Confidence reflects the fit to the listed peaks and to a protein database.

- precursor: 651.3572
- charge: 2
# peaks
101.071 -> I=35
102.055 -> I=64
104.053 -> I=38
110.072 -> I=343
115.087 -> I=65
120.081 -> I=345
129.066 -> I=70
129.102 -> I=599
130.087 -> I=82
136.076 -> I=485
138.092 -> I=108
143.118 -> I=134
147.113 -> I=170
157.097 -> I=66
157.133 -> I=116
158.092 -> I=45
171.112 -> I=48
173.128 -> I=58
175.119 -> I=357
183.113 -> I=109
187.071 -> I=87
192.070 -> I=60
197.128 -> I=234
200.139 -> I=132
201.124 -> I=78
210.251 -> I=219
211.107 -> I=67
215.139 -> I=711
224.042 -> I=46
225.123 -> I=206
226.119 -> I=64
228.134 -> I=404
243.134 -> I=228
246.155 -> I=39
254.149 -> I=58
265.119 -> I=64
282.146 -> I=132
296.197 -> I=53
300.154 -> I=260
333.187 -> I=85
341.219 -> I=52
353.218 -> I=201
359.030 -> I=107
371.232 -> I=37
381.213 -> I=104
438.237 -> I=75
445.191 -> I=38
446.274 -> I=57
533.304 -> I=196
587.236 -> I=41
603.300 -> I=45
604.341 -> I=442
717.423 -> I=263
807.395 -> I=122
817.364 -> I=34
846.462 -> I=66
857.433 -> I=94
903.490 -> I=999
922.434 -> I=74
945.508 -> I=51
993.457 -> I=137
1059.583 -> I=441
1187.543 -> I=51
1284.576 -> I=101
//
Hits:
1) EIGVGEIASISGR[Methyl] (prob. 0.55)
2) something else (prob. 0.45)
Neutral mass: 1300.700 Da
Fragment annotation: [(246.16, "y2"), (333.19, "y3"), (446.27, "y4"), (533.30, "y5"), (604.34, "y6"), (717.42, "y7"), (846.46, "y8"), (903.49, "y9"), (1059.58, "y11"), (243.13, "b2"), (300.15, "b3"), (225.12, "b2-H2O"), (282.15, "b3-H2O"), (381.21, "b4-H2O"), (438.24, "b5-H2O"), (102.06, "a1"), (215.14, "a2"), (129.10, "int. GV-CO"), (143.12, "int. IG-CO"), (157.10, "int. GV"), (171.11, "int. IG"), (173.13, "int. SI-CO"), (183.11, "int. SI-H2O"), (187.07, "int. GE"), (201.12, "int. SI")]

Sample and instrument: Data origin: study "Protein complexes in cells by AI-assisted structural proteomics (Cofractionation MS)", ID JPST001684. Species: Bacillus subtilis subsp. subtilis str. 168. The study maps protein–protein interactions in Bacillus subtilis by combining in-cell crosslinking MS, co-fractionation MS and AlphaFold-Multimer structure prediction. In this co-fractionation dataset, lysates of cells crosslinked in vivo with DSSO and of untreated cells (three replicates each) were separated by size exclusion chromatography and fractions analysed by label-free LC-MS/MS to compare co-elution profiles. Conditions of this sample: strain: 168. The proteins were cleaved with trypsin. MS used: Q Exactive.